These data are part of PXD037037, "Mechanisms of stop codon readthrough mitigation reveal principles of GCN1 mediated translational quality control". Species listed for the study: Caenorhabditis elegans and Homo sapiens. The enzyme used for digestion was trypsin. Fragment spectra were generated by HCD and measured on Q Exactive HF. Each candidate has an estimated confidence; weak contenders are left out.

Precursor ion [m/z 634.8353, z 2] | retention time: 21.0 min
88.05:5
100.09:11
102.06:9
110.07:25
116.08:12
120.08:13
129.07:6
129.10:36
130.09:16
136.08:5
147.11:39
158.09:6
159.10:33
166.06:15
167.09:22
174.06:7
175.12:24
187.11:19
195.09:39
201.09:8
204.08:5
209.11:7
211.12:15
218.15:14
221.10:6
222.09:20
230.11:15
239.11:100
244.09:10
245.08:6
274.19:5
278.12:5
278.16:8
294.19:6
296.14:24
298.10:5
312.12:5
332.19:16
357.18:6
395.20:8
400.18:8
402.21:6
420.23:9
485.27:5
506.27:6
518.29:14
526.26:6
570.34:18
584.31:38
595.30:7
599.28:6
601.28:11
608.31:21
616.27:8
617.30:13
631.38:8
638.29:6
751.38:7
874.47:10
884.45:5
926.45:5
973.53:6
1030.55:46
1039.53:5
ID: THGVNELK(+58.01)NAK
Confidence: 0.75
Alternatives: another sequence or form (0.25)
Precursor neutral mass: 1267.656 Da
Fragment annotation: 147.11: y1 +K, 218.15: y2 +A, 332.19: y3 +N, 518.29: y4 +K(+58.01), 631.38: y5 +L, 874.47: y7 +NE, 973.53: y8 +V, 1030.55: y9 +G, 584.31: y10²⁺ +H, 239.11: b2 +TH, 296.14: b3 +G, 395.20: b4 +V, 638.29: b6 +NE, 751.38: b7 +L, 129.10: y1-H2O, 130.09: y1-NH3, 221.10: b2-H2O, 278.12: b3-H2O, 211.12: a2, 167.09: int. HG-CO, 195.09: int. HG, 244.09: int. NE, 357.18: int. NEL, 485.27: int. LK(+58.01)NA, 102.06: imm(E), 110.07: imm(H)